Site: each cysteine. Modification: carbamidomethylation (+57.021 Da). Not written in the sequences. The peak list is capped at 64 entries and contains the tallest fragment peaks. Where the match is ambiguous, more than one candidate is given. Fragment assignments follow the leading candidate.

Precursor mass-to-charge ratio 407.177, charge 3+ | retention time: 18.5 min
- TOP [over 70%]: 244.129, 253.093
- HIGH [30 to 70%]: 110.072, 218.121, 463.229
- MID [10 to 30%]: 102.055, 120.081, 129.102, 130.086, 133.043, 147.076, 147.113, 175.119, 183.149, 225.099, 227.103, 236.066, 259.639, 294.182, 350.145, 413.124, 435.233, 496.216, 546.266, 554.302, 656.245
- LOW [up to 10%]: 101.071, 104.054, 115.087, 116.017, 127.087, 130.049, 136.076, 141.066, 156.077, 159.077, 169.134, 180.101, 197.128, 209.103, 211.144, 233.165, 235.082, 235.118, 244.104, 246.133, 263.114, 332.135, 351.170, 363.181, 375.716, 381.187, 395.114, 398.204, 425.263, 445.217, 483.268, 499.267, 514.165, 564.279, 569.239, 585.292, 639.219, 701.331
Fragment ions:
101.07	Imm-Q
110.07	Imm-H
130.05	y1-NH3
133.04	Imm-C(cam)
147.08	y1
183.15	int PL-CO
211.14	int PL
225.10	a2
227.10	y2-NH3
235.08	b2-H2O
235.12	int HP
244.13	y2
253.09	b2
332.14	b3-H2O
350.15	b3
381.19	y3
413.12	int CDH
435.23	a4
445.22	b4-H2O
463.23	b4
496.22	y4
546.27	b5-H2O
564.28	b5
639.22	y5-NH3
656.25	y5
Suggested sequence: DHPLTCDHPQ
Match probability: 99%
Elemental formula: C50H74N16O18S
Monoisotopic mass: 1218.5088 Da
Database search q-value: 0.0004
Protein match: Lutropin subunit beta (LHB, P01229)
Neutral mass: 1218.509 Da

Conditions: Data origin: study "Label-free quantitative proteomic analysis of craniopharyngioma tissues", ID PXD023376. Organism: Homo sapiens. Frozen tumor tissue digested with trypsin; label-free nanoLC-MS/MS on Ultimate 3000 RSLC with EASY-Spray C18 50 cm column coupled to Q Exactive Plus, data-dependent top-15 HCD acquisition. Conditions of this sample: material: tumor tissue; clinical group: adamantinomatous craniopharyngioma. Proteins were digested with trypsin. Instrument: Q Exactive Plus; fragmentation: HCD.